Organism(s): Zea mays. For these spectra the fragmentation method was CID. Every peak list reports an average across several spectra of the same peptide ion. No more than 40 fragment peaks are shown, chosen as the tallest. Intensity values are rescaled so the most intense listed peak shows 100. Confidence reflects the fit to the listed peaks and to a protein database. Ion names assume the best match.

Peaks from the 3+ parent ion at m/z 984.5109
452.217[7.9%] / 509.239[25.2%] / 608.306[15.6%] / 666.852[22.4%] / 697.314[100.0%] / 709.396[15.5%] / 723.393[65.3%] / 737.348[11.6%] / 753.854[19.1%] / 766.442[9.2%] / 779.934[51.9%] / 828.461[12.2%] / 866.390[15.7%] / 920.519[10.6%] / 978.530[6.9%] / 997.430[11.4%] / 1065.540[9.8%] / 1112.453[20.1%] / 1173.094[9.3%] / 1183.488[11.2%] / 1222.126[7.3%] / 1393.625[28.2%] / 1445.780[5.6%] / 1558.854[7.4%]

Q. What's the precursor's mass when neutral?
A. (m/z − 1.00728) × 3 = 2950.511 Da.

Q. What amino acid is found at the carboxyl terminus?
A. R (arginine).

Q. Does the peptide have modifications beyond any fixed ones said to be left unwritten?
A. No, none.

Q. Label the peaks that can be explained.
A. 452.22: y3 +YNR | 509.24: y4 +G | 608.31: y5 +V | 737.35: y6 +E | 866.39: y7 +E | 997.43: y8 +M | 1112.45: y9 +D | 1183.49: y10 +A | 1393.63: y12 +PL | 697.31: y12²⁺ | 753.85: y13²⁺ +L | 1065.54: b10 | 666.85: b13²⁺ +PLG | 1445.78: b14 +L | 723.39: b14²⁺ | 1558.85: b15 +L | 779.93: b15²⁺ | 828.46: b16²⁺ +P | 920.52: b18²⁺ +LA | 1222.13: b23²⁺

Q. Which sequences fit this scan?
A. STELLAEAHLPLGLLPLADMEEVGYNR, 0.99

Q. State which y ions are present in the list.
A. y3, y4, y5, y6, y7, y8, y9, y10, y12 and y13.

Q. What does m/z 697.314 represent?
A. m/z: 697.314 | Ion: y12²⁺ | Description: the last 12 residues (PLADMEEVGYNR), charge 2+

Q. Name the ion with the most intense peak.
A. Identity of m/z 697.314: y12²⁺ - the last 12 residues (PLADMEEVGYNR), charge 2+.

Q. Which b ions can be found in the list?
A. b10, b13, b14, b15, b16, b18 and b23.